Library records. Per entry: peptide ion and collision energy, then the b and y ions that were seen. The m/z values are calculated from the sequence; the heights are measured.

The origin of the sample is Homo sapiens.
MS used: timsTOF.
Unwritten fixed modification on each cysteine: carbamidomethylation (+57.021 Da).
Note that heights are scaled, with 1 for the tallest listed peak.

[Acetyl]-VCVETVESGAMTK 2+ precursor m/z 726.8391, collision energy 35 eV
<pre>
peak_mz 248.160 i 0.61 id y2
peak_mz 302.117 i 0.83 id b2
peak_mz 401.185 i 1.00 id b3
peak_mz 507.260 i 0.39 id y5
peak_mz 530.228 i 0.27 id b4
peak_mz 594.292 i 0.47 id y6
peak_mz 631.276 i 0.55 id b5
peak_mz 723.334 i 0.67 id y7
peak_mz 730.344 i 0.70 id b6
peak_mz 822.403 i 0.79 id y8
peak_mz 859.387 i 0.28 id b7
peak_mz 923.450 i 0.70 id y9
peak_mz 946.419 i 0.44 id b8
peak_mz 1052.493 i 0.59 id y10
peak_mz 1074.477 i 0.27 id b10
peak_mz 1151.561 i 0.86 id y11
</pre>

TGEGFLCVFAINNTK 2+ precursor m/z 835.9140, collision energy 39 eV
<pre>
peak_mz 248.160 i 0.44 id y2
peak_mz 288.119 i 0.24 id b3
peak_mz 345.140 i 0.54 id b4
peak_mz 362.203 i 0.15 id y3
peak_mz 476.246 i 0.44 id y4
peak_mz 492.209 i 0.48 id b5
peak_mz 589.330 i 1.00 id y5
peak_mz 605.293 i 0.65 id b6
peak_mz 660.367 i 0.41 id y6
peak_mz 765.324 i 0.52 id b7
peak_mz 807.436 i 0.87 id y7
peak_mz 864.392 i 0.68 id b8
peak_mz 906.504 i 0.35 id y8
peak_mz 1011.460 i 0.48 id b9
peak_mz 1066.535 i 0.26 id y9
peak_mz 1082.498 i 0.15 id b10
peak_mz 1179.619 i 0.33 id y10
peak_mz 1195.582 i 0.22 id b11
peak_mz 1326.688 i 0.31 id y11
peak_mz 1383.709 i 0.14 id y12
</pre>

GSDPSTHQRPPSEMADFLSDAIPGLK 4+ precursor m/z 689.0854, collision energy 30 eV
<pre>
peak_mz 317.218 i 0.86 id y3
peak_mz 400.729 i 0.50 id y8++
peak_mz 414.271 i 0.83 id y4
peak_mz 457.271 i 0.48 id y9++
peak_mz 527.355 i 0.43 id y5
peak_mz 530.805 i 0.65 id y10++
peak_mz 598.392 i 0.76 id y6
peak_mz 688.813 i 0.47 id b13++
peak_mz 713.419 i 0.54 id y7
peak_mz 789.852 i 1.00 id b15++
peak_mz 797.395 i 0.38 id y15++
peak_mz 800.451 i 0.30 id y8
peak_mz 810.338 i 0.23 id b8
peak_mz 847.365 i 0.78 id b16++
peak_mz 913.535 i 0.52 id y9
peak_mz 920.900 i 0.89 id b17++
peak_mz 966.439 i 0.24 id b9
peak_mz 977.442 i 0.68 id b18++
peak_mz 1020.958 i 0.48 id b19++
peak_mz 1113.990 i 0.43 id b21++
peak_mz 1170.532 i 0.33 id b22++
peak_mz 1175.631 i 0.30 id y11
</pre>

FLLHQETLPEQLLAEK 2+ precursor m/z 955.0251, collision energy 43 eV
<pre>
peak_mz 261.160 i 1.00 id b2
peak_mz 276.155 i 0.66 id y2
peak_mz 347.193 i 0.79 id y3
peak_mz 460.277 i 0.66 id y4
peak_mz 511.303 i 0.98 id b4
peak_mz 573.361 i 0.43 id y5
peak_mz 639.361 i 0.71 id b5
peak_mz 701.419 i 0.64 id y6
peak_mz 768.404 i 0.72 id b6
peak_mz 869.452 i 0.36 id b7
peak_mz 927.515 i 0.64 id y8
peak_mz 982.536 i 0.56 id b8
peak_mz 1040.599 i 0.31 id y9
peak_mz 1141.646 i 0.32 id y10
peak_mz 1270.689 i 0.32 id y11
peak_mz 1398.747 i 0.69 id y12
peak_mz 1449.774 i 0.41 id b12
peak_mz 1633.895 i 0.37 id b14
</pre>

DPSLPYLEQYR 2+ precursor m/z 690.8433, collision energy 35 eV
<pre>
peak_mz 300.119 i 0.41 id b3
peak_mz 338.182 i 0.28 id y2
peak_mz 413.203 i 0.49 id b4
peak_mz 466.241 i 0.30 id y3
peak_mz 510.256 i 0.35 id b5
peak_mz 595.283 i 0.17 id y4
peak_mz 673.319 i 0.31 id b6
peak_mz 708.367 i 0.18 id y5
peak_mz 786.403 i 0.44 id b7
peak_mz 871.431 i 0.45 id y6
peak_mz 968.484 i 1.00 id y7
peak_mz 1168.600 i 0.35 id y9
</pre>

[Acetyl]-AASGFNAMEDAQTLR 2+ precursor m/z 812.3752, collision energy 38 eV
<pre>
peak_mz 272.124 i 0.13 id b3
peak_mz 288.203 i 0.24 id y2
peak_mz 329.146 i 0.50 id b4
peak_mz 389.251 i 0.55 id y3
peak_mz 476.214 i 1.00 id b5
peak_mz 517.309 i 0.35 id y4
peak_mz 588.346 i 0.69 id y5
peak_mz 590.257 i 0.51 id b6
peak_mz 661.294 i 0.45 id b7
peak_mz 703.373 i 0.40 id y6
peak_mz 792.334 i 0.18 id b8
peak_mz 832.416 i 0.63 id y7
peak_mz 921.377 i 0.17 id b9
peak_mz 963.456 i 0.56 id y8
peak_mz 1034.494 i 0.29 id y9
peak_mz 1036.404 i 0.11 id b10
peak_mz 1107.441 i 0.18 id b11
peak_mz 1148.536 i 0.40 id y10
peak_mz 1235.500 i 0.09 id b12
peak_mz 1295.605 i 0.20 id y11
peak_mz 1352.626 i 0.17 id y12
peak_mz 1439.658 i 0.16 id y13
peak_mz 1510.695 i 0.16 id y14
</pre>

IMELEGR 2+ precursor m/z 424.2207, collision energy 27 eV
<pre>
peak_mz 232.140 i 0.24 id y2
peak_mz 245.132 i 0.19 id b2
peak_mz 361.183 i 0.16 id y3
peak_mz 374.174 i 0.15 id b3
peak_mz 474.267 i 0.47 id y4
peak_mz 603.310 i 0.60 id y5
peak_mz 734.350 i 1.00 id y6
</pre>

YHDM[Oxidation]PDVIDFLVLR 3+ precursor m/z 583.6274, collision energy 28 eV
<pre>
peak_mz 387.271 i 0.75 id y3
peak_mz 388.139 i 0.98 id b6++
peak_mz 500.355 i 0.44 id y4
peak_mz 551.729 i 0.98 id b9++
peak_mz 563.192 i 0.69 id b4
peak_mz 647.424 i 0.52 id y5
peak_mz 731.340 i 1.00 id b12++
peak_mz 762.451 i 0.58 id y6
peak_mz 874.340 i 0.96 id b7
peak_mz 875.535 i 0.36 id y7
peak_mz 974.603 i 0.72 id y8
peak_mz 1102.451 i 0.41 id b9
</pre>

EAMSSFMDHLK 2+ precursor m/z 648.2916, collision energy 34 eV
<pre>
peak_mz 506.192 i 0.59 id b5
peak_mz 512.283 i 0.47 id y4
peak_mz 643.323 i 1.00 id y5
peak_mz 790.392 i 0.47 id y6
peak_mz 877.424 i 0.58 id y7
peak_mz 964.456 i 0.63 id y8
peak_mz 1095.496 i 0.59 id y9
peak_mz 1166.533 i 0.27 id y10
</pre>

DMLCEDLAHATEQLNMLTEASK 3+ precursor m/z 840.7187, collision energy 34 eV
<pre>
peak_mz 247.075 i 0.71 id b2
peak_mz 360.159 i 0.35 id b3
peak_mz 434.225 i 0.63 id y4
peak_mz 503.766 i 0.62 id y9++
peak_mz 520.189 i 0.27 id b4
peak_mz 535.272 i 0.70 id y5
peak_mz 632.316 i 0.41 id y11++
peak_mz 648.356 i 0.24 id y6
peak_mz 649.232 i 0.45 id b5
peak_mz 682.840 i 0.69 id y12++
peak_mz 757.816 i 1.00 id b13++
peak_mz 764.259 i 0.24 id b6
peak_mz 779.397 i 0.32 id y7
peak_mz 814.358 i 0.88 id b14++
peak_mz 822.406 i 0.41 id y15++
peak_mz 871.380 i 0.41 id b15++
peak_mz 877.343 i 0.34 id b7
peak_mz 893.440 i 0.44 id y8
peak_mz 936.462 i 0.35 id y17++
peak_mz 936.900 i 0.49 id b16++
peak_mz 1000.983 i 0.83 id y18++
peak_mz 1006.524 i 0.24 id y9
peak_mz 1080.999 i 0.86 id y19++
peak_mz 1137.541 i 0.67 id y20++
peak_mz 1156.476 i 0.26 id b10
peak_mz 1257.524 i 0.41 id b11
peak_mz 1263.625 i 0.43 id y11
peak_mz 1386.566 i 0.16 id b12
</pre>

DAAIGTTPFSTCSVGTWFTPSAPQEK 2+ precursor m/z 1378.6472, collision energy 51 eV
<pre>
peak_mz 428.214 i 0.96 id b5
peak_mz 501.267 i 1.00 id y4
peak_mz 630.309 i 0.74 id b7
peak_mz 756.389 i 0.86 id y7
peak_mz 857.436 i 0.68 id y8
peak_mz 874.430 i 0.66 id b9
peak_mz 961.463 i 0.54 id b10
peak_mz 1348.653 i 0.39 id y12
peak_mz 1408.641 i 0.39 id b14
peak_mz 1566.710 i 0.72 id b16
</pre>

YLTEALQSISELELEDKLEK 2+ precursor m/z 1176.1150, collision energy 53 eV
<pre>
peak_mz 277.155 i 1.00 id b2
peak_mz 389.239 i 0.46 id y3
peak_mz 517.334 i 0.48 id y4
peak_mz 578.282 i 0.98 id b5
peak_mz 632.361 i 0.20 id y5
peak_mz 691.366 i 0.66 id b6
peak_mz 761.404 i 0.22 id y6
peak_mz 819.425 i 0.62 id b7
peak_mz 874.488 i 0.33 id y7
peak_mz 906.457 i 0.46 id b8
peak_mz 1003.531 i 0.42 id y8
peak_mz 1019.541 i 0.39 id b9
peak_mz 1235.615 i 0.47 id b11
peak_mz 1245.657 i 0.28 id y10
peak_mz 1332.689 i 0.25 id y11
peak_mz 1477.742 i 0.35 id b13
</pre>